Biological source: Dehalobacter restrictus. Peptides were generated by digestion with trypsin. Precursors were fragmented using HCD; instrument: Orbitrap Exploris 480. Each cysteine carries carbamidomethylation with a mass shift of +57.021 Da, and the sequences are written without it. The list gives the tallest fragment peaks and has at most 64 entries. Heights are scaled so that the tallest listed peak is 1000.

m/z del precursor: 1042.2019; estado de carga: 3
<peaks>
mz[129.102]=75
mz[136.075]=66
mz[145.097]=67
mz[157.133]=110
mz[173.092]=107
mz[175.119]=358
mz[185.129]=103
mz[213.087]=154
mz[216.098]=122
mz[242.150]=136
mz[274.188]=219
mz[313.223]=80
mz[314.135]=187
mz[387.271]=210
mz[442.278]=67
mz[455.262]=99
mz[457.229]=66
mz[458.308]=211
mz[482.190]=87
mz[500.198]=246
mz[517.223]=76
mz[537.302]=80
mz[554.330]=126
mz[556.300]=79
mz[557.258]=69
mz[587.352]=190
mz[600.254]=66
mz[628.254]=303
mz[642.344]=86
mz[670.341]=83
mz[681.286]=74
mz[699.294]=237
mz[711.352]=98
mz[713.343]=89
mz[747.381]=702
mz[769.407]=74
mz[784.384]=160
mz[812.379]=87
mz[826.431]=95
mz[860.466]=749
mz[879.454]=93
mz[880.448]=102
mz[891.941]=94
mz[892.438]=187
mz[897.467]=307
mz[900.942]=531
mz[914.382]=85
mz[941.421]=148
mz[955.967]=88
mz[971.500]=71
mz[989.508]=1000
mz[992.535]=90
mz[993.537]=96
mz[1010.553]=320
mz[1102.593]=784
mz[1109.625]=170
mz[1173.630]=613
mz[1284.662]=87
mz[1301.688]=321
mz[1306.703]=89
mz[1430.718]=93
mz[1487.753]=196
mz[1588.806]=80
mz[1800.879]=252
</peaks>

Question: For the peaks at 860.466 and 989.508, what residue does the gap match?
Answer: The residue mass of glutamate (E) is 129.043, which matches the gap of 129.042.

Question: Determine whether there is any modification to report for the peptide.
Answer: The answer is no.

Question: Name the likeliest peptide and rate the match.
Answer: ALGVNVDDLLVSQPDTGEQALEICEALVR
Confidence: high

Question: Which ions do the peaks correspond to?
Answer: 989.508 y8 | 1102.593 y9 | 860.466 y7 | 747.381 y6 | 1173.630 y10 | 900.942 y16^2 | 175.119 y1 | 1301.688 y11 | 1010.553 b10 | 897.467 b9 | 628.254 internal PDTGEQ | 1800.879 y16 | 500.198 internal PDTGE | 274.188 y2 | 458.308 y4 | 387.271 y3 | 1487.753 y13 | 587.352 y5 | 314.135 internal PDT | 892.438 y16-NH3^2 | 1109.625 b11 | 784.384 b8 | 213.087 internal PD | 242.150 b3 | 554.330 b6 | 216.098 internal SQ | 157.133 a2 | 185.129 b2 | 880.448 b9-NH3 | 455.262 b5 | 993.537 b10-H2O M+1 | 891.941 y16-H2O^2 | 879.454 b9-H2O | 992.535 b10-H2O | 1306.703 b13-H2O | 955.967 y17-H2O^2 | 1284.662 y11-NH3 | 642.344 y11-H2O^2 | 1588.806 y14 | 537.302 b6-NH3 | 971.500 y8-H2O | 457.229 internal DDLL

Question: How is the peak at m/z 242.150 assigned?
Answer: m/z 242.150 is due to b3, that is, the first 3 residues (ALG), charge 1+.

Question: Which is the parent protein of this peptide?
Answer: Protein RecA (recA, A0A857DHV0), residues 107 to 135.